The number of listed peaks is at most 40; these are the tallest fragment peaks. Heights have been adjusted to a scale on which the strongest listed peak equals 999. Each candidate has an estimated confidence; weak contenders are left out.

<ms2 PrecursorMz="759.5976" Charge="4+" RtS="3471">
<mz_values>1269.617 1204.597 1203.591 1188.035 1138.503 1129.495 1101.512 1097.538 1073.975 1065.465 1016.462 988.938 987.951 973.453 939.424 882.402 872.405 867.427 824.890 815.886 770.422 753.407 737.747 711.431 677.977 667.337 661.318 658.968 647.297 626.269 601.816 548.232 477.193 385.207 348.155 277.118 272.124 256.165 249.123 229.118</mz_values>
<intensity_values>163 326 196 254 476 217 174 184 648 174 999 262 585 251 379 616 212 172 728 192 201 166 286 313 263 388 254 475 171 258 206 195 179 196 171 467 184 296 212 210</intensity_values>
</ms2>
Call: IAAEFEVEDGPNDEGEMFERPAKPSDR
Reliability: 99%
Monoisotopic mass: 3034.3614 Da
Intensity explained: 71%
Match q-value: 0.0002
Order taken from the database: I1-A3, F5-E6, E14-E16, F18-R20, P21-R27
Fragment ions: {"229.118": "internal-EV", "249.123": "internal-EF-CO", "256.165": "b3", "272.124": "internal-AAE", "277.118": "internal-EF", "348.155": "internal-AEF", "385.207": "b4", "601.816": "y10 2+", "658.968": "y17 3+", "661.318": "b6", "667.337": "y11 2+", "677.977": "y18 3+", "770.422": "y7", "815.886": "y14-H2O 2+", "824.890": "y14 2+", "882.402": "y15 2+", "939.424": "y16 2+", "987.951": "y17 2+", "1016.462": "y18 2+", "1065.465": "y19-NH3 2+", "1073.975": "y19 2+", "1129.495": "y20-H2O 2+", "1138.503": "y20 2+", "1188.035": "y21 2+"}

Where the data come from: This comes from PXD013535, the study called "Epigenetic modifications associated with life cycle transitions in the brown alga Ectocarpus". Source organism: Ectocarpus siliculosus. The sample: strain: Ec32; material: histones from isolated nuclei; extract: acid-extracted histones, SDS-PAGE gel band, protease digest. Peptides were generated by digestion with trypsin. Acquisition: HCD on Q Exactive HF-X.